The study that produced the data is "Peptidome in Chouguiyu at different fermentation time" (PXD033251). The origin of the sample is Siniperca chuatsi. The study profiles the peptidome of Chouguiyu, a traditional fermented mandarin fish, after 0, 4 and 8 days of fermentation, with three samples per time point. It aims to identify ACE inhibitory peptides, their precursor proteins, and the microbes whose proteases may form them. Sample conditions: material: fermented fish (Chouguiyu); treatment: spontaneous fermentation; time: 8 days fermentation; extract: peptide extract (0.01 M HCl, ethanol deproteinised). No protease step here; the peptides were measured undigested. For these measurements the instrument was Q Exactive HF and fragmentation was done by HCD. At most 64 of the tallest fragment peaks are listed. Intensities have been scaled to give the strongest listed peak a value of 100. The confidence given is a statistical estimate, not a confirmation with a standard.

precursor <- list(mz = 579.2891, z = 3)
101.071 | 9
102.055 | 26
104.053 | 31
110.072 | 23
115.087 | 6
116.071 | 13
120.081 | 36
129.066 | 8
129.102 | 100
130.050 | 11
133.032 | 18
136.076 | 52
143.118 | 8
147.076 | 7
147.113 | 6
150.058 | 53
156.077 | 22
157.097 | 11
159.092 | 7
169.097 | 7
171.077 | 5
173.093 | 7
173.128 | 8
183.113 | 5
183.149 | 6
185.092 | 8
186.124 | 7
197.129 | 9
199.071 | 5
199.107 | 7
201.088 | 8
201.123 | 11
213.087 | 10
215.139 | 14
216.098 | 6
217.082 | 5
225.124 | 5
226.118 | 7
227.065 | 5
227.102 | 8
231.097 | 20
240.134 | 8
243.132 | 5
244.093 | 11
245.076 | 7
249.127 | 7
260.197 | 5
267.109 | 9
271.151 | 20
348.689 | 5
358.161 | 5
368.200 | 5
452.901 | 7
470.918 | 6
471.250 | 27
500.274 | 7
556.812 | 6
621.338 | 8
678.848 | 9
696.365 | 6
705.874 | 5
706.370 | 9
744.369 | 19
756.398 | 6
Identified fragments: 150.058 -> y1 | 249.127 -> y2 | 271.151 -> b2 | 368.200 -> b3 | 500.274 -> b8++ | 556.812 -> b9++ | 621.338 -> b10++ | 678.848 -> b11++ | 744.369 -> b12++ | 358.161 -> internal IED | 102.055 -> Imm-E | 104.053 -> Imm-M | 136.076 -> Imm-Y
Interpretation: RNPPKYDKIEDMVM [secure]
Share of listed intensity explained: 30%
Bonds covered: 8 of 13
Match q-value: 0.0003